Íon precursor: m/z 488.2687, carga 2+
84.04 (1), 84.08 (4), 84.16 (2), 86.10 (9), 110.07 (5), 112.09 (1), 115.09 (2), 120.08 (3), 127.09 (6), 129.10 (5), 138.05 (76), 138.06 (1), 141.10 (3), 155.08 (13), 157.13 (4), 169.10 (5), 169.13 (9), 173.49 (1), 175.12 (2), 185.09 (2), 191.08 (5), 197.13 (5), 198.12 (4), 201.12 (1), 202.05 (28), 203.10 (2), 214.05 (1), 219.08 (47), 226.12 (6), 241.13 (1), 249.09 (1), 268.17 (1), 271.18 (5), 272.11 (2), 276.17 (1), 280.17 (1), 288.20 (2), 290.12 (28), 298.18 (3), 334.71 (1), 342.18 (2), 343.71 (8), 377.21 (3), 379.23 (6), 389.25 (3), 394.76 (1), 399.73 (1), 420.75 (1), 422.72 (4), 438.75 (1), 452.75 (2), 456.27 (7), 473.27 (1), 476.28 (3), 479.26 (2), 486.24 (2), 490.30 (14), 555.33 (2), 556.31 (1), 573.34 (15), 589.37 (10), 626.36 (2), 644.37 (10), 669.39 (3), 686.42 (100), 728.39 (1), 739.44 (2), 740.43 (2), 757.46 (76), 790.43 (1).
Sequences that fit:
#1 AM[+15.9949]APVTTRI | secure, 99%
Modified residues: oxidation on M2
Calculated monoisotopic mass: 974.5219 Da
Precursor error: +1.0 ppm
Intensity explained: 67%
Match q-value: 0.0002
From protein: Nuclear respiratory factor 1 (NRF1, Q16656)
Measured neutral mass: 974.523 Da
Annotated peaks: 686.42 = y6, 757.46 = y7, 219.08 = b2, 290.12 = b3, 490.30 = y4, 155.08 = b2-CH4SO, 589.37 = y5, 169.13 = internal-PV-CO, 86.10 = imm. L/I, 343.71 = y6++, 456.27 = prec-CH4SO++, 379.23 = y7++, 226.12 = b3-CH4SO, 271.18 = y2-NH3, 197.13 = internal-PV, 191.08 = a2, 169.10 = internal-AP, 422.72 = b8++, 141.10 = internal-AP-CO, 298.18 = internal-PVT, 389.25 = y3, 669.39 = y6-NH3, 555.33 = internal-PVTTR, 486.24 = b5, 452.75 = y8++, 740.43 = y7-NH3, 479.26 = prec-H2O++, 288.20 = y2, 185.09 = internal-TT-H2O, 272.11 = b3-H2O, 203.10 = internal-TT, 739.44 = y7-H2O, 473.27 = y4-NH3, 112.09 = imm. R-NH3, 280.17 = internal-PVT-H2O, 268.17 = internal-APV, 334.71 = y6-H2O++, 201.12 = internal-VT, 420.75 = y8-CH4SO++

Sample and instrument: This sample is of Homo sapiens origin. Sample conditions: run type: fraction series; strain: SK-N-MC expressing HLA-A*02:01; material: cells; health: Ewing sarcoma; treatment: interferon gamma; dose: 100 IU/mL; time: 24 h; extract: HLA class I peptides (bb7.2 immunoprecipitation); fraction: 6. Enzyme field: none; sample not digested. The mass spectrometer used was Orbitrap Fusion, with HCD as the fragmentation method.